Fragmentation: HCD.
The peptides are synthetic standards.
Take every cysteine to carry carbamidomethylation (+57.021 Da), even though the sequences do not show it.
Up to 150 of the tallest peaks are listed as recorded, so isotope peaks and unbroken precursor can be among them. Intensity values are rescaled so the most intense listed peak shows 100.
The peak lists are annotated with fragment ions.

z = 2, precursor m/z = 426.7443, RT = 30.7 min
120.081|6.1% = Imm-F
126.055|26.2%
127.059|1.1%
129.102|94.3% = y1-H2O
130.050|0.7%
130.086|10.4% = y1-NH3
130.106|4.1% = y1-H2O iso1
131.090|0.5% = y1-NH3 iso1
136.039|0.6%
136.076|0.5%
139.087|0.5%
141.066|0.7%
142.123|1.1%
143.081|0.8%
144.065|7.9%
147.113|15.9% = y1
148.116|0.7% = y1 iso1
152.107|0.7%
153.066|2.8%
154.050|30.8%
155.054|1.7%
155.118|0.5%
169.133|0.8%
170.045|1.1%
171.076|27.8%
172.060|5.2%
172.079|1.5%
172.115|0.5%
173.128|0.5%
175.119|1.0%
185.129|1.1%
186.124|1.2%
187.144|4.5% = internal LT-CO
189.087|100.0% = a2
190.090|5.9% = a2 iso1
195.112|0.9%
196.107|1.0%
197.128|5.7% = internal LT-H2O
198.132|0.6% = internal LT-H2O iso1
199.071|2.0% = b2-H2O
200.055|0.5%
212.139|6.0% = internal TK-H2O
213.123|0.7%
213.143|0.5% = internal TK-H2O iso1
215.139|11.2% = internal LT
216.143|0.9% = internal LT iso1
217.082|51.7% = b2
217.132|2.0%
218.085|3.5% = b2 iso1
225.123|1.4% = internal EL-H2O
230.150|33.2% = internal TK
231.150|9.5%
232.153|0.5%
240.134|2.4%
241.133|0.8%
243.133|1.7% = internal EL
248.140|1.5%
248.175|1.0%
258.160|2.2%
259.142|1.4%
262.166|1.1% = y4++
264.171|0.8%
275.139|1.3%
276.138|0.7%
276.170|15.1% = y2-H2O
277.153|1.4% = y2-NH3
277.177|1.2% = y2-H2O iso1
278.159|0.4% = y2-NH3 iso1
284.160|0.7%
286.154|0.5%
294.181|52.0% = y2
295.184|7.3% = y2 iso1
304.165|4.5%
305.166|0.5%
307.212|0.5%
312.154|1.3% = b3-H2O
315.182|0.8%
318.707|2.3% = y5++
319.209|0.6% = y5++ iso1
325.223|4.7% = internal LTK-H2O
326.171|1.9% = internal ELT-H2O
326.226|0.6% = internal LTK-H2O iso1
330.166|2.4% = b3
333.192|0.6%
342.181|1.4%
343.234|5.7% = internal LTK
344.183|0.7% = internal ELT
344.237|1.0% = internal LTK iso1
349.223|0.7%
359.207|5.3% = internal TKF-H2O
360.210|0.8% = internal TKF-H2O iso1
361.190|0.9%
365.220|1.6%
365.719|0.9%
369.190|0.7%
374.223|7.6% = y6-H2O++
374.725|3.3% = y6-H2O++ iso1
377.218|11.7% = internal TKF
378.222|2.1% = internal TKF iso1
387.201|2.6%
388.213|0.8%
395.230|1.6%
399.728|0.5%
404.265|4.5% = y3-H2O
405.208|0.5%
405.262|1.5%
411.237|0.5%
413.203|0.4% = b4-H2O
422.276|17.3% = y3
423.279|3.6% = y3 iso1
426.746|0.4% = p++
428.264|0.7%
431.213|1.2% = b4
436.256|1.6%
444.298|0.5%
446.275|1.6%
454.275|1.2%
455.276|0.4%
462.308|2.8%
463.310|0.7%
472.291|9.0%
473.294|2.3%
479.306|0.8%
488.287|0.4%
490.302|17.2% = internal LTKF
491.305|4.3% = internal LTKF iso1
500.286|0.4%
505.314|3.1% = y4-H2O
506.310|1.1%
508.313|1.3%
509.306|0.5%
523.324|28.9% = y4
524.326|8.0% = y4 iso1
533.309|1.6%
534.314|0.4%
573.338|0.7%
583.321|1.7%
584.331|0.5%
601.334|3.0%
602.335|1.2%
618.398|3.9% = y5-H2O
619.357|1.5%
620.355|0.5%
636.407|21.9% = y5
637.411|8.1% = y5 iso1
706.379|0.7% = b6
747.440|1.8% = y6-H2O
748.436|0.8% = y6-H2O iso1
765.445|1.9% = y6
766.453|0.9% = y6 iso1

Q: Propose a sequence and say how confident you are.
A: SELTKFK (prob. 99%)